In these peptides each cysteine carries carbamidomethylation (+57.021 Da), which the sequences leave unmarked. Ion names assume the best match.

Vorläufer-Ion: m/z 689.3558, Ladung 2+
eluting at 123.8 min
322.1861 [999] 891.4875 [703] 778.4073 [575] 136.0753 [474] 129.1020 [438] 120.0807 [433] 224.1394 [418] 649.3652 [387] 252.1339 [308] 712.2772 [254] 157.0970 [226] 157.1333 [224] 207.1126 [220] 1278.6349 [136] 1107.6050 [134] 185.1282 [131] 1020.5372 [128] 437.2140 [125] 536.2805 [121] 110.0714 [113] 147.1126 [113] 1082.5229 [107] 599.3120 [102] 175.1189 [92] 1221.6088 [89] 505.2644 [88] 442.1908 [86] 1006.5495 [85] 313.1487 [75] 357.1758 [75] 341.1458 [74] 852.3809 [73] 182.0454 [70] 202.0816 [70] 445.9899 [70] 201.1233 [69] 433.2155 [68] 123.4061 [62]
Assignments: y1 +R (175.1189), y2 +F (322.1861), y3 +D (437.2140), y4 +V (536.2805), y5 +L (649.3652), y6 +E (778.4073), y7 +L (891.4875), y8 +E (1020.5372), y10 +SN (1221.6088), y11 +G (1278.6349), b2 +VG (157.0970), b4-NH3 (341.1458), a2 (129.1020), int. SN (202.0816), int. NEL (357.1758), immonium F (120.0807)
Peptide candidates:
#1 VGSNELELVDFR, 0.99
Modifications: none
Chemical formula: C60H96N16O21
Bonds covered: 10 of 11
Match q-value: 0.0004
Observed mass: 1376.697 Da
Residues the ladder does not order: S3-N4

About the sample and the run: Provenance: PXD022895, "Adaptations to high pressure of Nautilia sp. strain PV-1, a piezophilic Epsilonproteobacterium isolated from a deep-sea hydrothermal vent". Species: Nautilia sp. PV-1. Enzyme: trypsin. Recorded on Q Exactive HF.